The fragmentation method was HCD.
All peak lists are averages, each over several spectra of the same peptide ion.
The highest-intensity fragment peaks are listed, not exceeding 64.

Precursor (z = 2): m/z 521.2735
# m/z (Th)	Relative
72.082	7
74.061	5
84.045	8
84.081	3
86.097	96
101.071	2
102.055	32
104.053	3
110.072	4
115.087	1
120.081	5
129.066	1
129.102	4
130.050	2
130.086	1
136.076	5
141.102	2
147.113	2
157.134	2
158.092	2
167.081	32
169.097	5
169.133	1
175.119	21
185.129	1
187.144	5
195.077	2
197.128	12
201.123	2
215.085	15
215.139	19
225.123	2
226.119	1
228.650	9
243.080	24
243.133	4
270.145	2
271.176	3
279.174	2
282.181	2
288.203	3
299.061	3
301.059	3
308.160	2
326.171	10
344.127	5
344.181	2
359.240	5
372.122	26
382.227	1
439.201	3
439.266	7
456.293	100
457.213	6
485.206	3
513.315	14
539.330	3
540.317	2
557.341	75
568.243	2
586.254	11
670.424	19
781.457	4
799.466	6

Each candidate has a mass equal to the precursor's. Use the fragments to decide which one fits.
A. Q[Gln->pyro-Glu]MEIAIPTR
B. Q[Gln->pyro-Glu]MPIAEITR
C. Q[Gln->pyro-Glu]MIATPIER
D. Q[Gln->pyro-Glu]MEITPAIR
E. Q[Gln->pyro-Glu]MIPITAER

Choice D, Q[Gln->pyro-Glu]MEITPAIR.

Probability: 99%
Peak labels:
imm. T: 74.061
a1: 84.045
imm. L/I: 86.097
imm. E: 102.055
imm. M: 104.053
PA-CO internal: 141.102
AI-CO internal: 157.134
y1-NH3: 158.092
PA internal: 169.097
y1: 175.119
AI internal: 185.129
IT-CO internal: 187.144
IT-H2O internal: 197.128
a2: 215.085
IT internal: 215.139
EI-H2O internal: 225.123
y4 2+: 228.650
b2: 243.080
EI internal: 243.133
TPA internal: 270.145
y2-NH3: 271.176
y5 2+: 279.174
PAI internal: 282.181
y2: 288.203
EIT-H2O internal: 326.171
a3: 344.127
EIT internal: 344.181
y3: 359.240
b3: 372.122
y4-NH3: 439.266
y4: 456.293
a4: 457.213
b4: 485.206
y5-H2O: 539.330
y5-NH3: 540.317
y5: 557.341
b5-H2O: 568.243
b5: 586.254
y6: 670.424
y7-H2O: 781.457
y7: 799.466